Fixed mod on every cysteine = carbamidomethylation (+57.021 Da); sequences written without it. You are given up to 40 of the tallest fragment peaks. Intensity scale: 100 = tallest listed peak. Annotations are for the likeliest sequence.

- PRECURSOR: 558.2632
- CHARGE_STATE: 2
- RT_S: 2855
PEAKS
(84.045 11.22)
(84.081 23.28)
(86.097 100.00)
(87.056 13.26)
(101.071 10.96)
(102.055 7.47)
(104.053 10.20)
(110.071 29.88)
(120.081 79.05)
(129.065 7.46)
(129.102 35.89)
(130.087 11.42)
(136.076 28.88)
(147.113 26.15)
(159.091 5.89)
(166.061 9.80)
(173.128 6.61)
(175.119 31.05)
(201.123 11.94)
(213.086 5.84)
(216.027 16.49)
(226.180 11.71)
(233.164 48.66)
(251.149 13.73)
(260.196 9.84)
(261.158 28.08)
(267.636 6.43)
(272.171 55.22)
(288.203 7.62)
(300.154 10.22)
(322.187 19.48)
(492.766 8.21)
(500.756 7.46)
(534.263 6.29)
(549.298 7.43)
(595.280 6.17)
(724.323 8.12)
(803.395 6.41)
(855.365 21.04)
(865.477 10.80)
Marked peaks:
| m/z | ion |
|---|---|
| 84.045 | immonium E-H2O |
| 84.081 | immonium K-NH3 |
| 86.097 | immonium L/I |
| 87.056 | immonium N |
| 102.055 | immonium E |
| 104.053 | immonium M |
| 120.081 | immonium F |
| 129.102 | y1-H2O |
| 130.087 | y1-NH3 |
| 136.076 | immonium Y |
| 147.113 | y1 |
| 233.164 | a2 |
| 261.158 | b2 |
| 595.280 | y5 |
| 724.323 | y6 |
| 855.365 | b7 |
Candidate: FLMEGNYNK
Est. probability: 99%
Competing matches: none
Formula: C50H74N12O15S | Share of listed intensity explained: 59% | Bonds covered: 5 of 8 | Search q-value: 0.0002

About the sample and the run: Cleaved with trypsin. For these measurements the instrument was Q Exactive HF-X and fragmentation was done by HCD.